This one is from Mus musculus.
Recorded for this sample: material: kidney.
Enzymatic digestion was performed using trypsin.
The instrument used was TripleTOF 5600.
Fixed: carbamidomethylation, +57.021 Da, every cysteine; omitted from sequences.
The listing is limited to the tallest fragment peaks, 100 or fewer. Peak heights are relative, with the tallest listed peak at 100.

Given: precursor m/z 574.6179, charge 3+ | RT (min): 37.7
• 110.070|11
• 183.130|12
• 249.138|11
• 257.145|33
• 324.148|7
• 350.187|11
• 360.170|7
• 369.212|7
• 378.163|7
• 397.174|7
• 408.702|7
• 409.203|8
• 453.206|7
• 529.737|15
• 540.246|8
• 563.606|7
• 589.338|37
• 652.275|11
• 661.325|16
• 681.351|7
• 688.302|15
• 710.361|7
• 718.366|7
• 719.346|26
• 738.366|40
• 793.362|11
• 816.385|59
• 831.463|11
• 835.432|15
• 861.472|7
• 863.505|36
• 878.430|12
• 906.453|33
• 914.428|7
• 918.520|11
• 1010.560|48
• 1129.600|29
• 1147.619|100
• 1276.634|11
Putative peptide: LLEHMGGPAPPDSSWK
Assignment confidence: fairly high, 90%
Modifications: none
Chemical formula: C77H116N20O23S
Monoisotopic mass: 1720.8243 Da
Precursor mass error: +4.4 ppm
Matched intensity: 30%
Cleavages seen: 5 of 15
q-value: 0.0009
Protein: Glutamate carboxypeptidase 2 (Folh1, O35409)
Precursor neutral mass: 1720.832 Da
Residues whose order the peaks leave open: L1-G6, P11-K16
Interpreted peaks:
- y7, 816.385
- b7, 738.366
- b9, 906.453
- y6, 719.346
- b8, 835.432
- imm. H, 110.070
- b8-H2O 2+, 409.203
- y6 2+, 360.170
- int PPDS, 397.174
- y7 2+, 408.702
- b6, 681.351